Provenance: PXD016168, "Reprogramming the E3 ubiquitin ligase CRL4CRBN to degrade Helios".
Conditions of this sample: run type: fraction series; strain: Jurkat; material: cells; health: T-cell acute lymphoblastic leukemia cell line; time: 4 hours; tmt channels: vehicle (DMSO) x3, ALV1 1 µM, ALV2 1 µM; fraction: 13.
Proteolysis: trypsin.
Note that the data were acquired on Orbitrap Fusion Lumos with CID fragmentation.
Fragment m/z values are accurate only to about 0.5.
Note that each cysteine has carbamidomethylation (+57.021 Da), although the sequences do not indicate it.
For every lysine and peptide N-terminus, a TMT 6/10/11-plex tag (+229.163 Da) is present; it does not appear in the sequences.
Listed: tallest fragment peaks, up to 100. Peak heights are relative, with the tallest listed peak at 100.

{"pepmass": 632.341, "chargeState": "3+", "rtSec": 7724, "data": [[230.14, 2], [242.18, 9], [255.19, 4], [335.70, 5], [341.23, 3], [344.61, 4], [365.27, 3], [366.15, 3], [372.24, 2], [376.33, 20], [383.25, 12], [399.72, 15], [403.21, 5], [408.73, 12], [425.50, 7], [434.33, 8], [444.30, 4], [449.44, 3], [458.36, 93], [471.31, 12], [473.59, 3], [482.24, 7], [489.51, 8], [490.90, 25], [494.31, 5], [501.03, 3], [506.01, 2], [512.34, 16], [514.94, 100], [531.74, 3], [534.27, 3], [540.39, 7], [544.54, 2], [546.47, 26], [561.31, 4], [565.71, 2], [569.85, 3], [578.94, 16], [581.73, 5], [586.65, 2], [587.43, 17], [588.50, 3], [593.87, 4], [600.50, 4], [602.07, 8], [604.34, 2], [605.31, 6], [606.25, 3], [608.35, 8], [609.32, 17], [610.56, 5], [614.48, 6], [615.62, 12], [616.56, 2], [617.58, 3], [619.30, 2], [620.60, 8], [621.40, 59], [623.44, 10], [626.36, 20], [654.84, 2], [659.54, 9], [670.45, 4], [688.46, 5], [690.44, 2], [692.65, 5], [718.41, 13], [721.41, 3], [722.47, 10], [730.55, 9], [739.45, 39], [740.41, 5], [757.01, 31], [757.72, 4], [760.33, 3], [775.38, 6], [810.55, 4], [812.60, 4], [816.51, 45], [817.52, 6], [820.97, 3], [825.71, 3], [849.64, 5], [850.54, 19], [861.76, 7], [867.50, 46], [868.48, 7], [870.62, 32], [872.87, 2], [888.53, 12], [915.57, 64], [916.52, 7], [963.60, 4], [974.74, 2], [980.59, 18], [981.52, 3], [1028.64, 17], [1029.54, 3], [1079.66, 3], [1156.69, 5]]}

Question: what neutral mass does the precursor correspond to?
Taking the proton mass 1.00728 off the m/z and then multiplying by 3 gives 1894.001 Da.

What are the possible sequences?
DLETQVIQLNEQVH, secure, 99%

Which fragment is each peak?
{"b7(2+)": 514.94, "b2": 458.36, "b6": 915.57, "y7": 867.50, "b5": 816.51, "y6": 739.45, "b13(2+)": 870.62, "b11(2+)": 757.01, "y8(2+)": 490.90, "y5": 626.36, "y8": 980.59, "y5-17": 609.32, "b7": 1028.64, "b3": 587.43, "y4": 512.34, "b8(2+)": 578.94, "y3": 383.25, "y6-17": 722.47, "y7(2+)": 434.33, "y5-18": 608.35, "b6 iso1": 916.52, "y9(2+)": 540.39, "y7 iso1": 868.48, "b5 iso1": 817.52, "y6 iso1": 740.41, "b8": 1156.69, "b4": 688.46, "y4-18": 494.31, "y2": 255.19, "b4-18": 670.45, "y8 iso1": 981.52, "b3 iso1": 588.50, "y3-18": 365.27, "y6-18": 721.41, "b7 iso1": 1029.54, "y9": 1079.66}